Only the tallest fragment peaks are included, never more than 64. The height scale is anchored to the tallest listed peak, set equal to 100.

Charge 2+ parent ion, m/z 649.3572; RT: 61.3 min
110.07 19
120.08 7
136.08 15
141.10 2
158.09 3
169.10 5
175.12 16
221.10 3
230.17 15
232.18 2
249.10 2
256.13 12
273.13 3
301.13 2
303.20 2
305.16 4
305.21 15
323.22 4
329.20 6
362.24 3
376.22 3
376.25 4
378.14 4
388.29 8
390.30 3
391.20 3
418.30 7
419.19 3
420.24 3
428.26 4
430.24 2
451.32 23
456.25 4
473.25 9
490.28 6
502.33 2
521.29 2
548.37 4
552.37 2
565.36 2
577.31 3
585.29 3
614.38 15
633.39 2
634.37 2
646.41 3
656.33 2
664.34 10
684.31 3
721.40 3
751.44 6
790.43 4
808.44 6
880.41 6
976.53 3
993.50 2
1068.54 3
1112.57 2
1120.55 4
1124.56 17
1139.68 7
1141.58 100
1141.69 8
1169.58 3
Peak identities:
- y1+, 175.12
- y4+, 490.28
- y5+, 577.31
- y6+, 664.34
- y8+, 880.41
- b1+, 418.30
- b3+, 634.37
- b4+, 721.40
- b5+, 808.44
- b7+, 976.53
- y1-NH3+, 158.09
- y2-NH3+, 305.16
- y4-NH3+, 473.25
- b5-H2O+, 790.43
- a1+, 390.30
- int SPA, 256.13
- imm F, 120.08
- cleaved tag, 305.21
Putative IDs: {"(tmtpro)-LSESSPAFR": "firm"}
Theoretical neutral mass: 1296.6999 Da
Intensity explained: 26%
Bond coverage: 6 of 8
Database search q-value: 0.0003
Precursor neutral mass: 1296.700 Da
Residues whose order the peaks leave open: S2-E3, P6-A7

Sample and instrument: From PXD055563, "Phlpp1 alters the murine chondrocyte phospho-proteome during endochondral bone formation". This sample is of Mus musculus origin. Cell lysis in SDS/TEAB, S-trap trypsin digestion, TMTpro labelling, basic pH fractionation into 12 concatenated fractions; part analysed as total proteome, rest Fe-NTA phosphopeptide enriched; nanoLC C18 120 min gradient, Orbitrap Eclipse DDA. Conditions of this sample: material: chondrocytes; extract: total protein (unenriched); fraction: 02. The peptides result from digestion with trypsin.